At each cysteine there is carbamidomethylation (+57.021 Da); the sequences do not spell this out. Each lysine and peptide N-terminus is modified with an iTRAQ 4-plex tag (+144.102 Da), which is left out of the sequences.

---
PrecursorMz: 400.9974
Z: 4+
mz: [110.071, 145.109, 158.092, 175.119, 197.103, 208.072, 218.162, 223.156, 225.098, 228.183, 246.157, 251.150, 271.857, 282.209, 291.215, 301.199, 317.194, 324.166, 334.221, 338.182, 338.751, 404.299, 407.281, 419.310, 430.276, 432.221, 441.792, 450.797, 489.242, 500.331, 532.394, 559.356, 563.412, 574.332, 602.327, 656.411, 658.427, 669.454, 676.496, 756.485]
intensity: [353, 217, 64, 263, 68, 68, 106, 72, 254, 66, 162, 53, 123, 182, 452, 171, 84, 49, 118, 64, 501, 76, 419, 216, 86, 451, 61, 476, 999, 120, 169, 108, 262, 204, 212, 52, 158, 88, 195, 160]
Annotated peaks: Imm-H (110.071) | cleaved tag (145.109) | internal-SH-CO (197.103) | a1 (218.162) | internal-HL-CO (223.156) | internal-SH (225.098) | b1 (246.157) | internal-HL (251.150) | y4+++ (271.857) | y2++ (282.209) | y1 (291.215) | b2 (317.194) | internal-VSH (324.166) | internal-SHL (338.182) | y3++ (338.751) | y4++ (407.281) | b3 (432.221) | y5-H2O++ (441.792) | y5++ (450.797) | b4 (489.242) | y6++ (500.331) | y2 (563.412) | a5 (574.332) | b5 (602.327) | y3 (676.496)
Hits:
1) TADGIVSHLKK | 0.99
Formula: C63[13C]9H125N18[15N]3O19; Monoisotopic mass: 1599.9674 Da; Error: -4.3 ppm; Matched intensity: 77%; Backbone bonds with an ion: 10 of 10; Protein's organism: Mus musculus; Neutral mass: 1599.960 Da; Residues the ladder does not order: none

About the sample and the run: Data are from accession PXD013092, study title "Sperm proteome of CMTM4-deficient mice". The sample is from Mus musculus. The sample: material: sperm; itraq mix: Cmtm4 knockout and wild type. Proteolysis: trypsin. The peptides were measured on Q Exactive.